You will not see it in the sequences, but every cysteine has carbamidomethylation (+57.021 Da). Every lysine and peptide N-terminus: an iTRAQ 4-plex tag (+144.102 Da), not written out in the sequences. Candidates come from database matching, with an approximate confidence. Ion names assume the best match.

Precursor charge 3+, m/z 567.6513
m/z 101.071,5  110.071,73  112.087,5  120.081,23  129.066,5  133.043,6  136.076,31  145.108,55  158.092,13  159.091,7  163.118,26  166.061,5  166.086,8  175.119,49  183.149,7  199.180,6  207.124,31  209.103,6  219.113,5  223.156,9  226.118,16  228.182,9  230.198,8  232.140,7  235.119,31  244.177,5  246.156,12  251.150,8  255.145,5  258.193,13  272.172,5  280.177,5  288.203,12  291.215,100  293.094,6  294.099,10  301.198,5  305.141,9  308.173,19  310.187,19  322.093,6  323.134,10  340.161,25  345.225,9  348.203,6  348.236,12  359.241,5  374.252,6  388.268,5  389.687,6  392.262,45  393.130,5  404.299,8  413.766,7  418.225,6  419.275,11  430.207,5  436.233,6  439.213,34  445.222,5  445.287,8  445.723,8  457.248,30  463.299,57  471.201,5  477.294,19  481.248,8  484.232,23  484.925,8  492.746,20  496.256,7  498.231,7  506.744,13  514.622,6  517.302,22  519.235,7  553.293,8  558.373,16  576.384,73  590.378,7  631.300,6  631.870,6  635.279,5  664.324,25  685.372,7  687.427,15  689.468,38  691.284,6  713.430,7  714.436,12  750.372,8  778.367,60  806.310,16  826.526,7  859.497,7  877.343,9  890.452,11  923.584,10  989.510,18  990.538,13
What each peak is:
mz,ion
291.215,y1 +K
392.262,y2 +T
463.299,y3 +A
576.384,y4 +I
689.468,y5 +I
826.526,y6 +H
413.766,y6^2+
923.584,y7 +P
631.870,y10^2+ +PQN
308.173,b1 +Y
439.213,b2 +M
664.324,b4 +PQ
778.367,b5 +N
506.744,b7^2+ +PH
374.252,y2-H2O
445.287,y3-H2O
558.373,y4-H2O
498.231,b7-NH3^2+
280.177,a1
750.372,a5
207.124,PH-CO internal
223.156,HI-CO internal
226.118,PQ internal
235.119,PH internal
251.150,HI internal
340.161,PQN internal
348.203,PHI internal
471.201,MPQN internal
101.071,immonium Q
110.071,immonium H
136.076,immonium Y
145.108,tag ion
First choice: YMPQNPHIIATK [very high]
Formula: C72[13C]6H125N19[15N]2O19S; Calculated mass: 1699.9323 Da; Precursor error: -0.2 ppm; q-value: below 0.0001; Protein: Histone-binding protein RBBP7 (Rbbp7, Q60973); Residues the ladder does not order: P3-Q4

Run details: Material from Mus musculus was analysed. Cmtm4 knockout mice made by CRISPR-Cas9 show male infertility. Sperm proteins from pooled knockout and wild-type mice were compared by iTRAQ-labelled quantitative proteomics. Sample conditions: material: sperm; itraq mix: Cmtm4 knockout and wild type. Proteins were subjected to digestion with trypsin. Spectra from Q Exactive.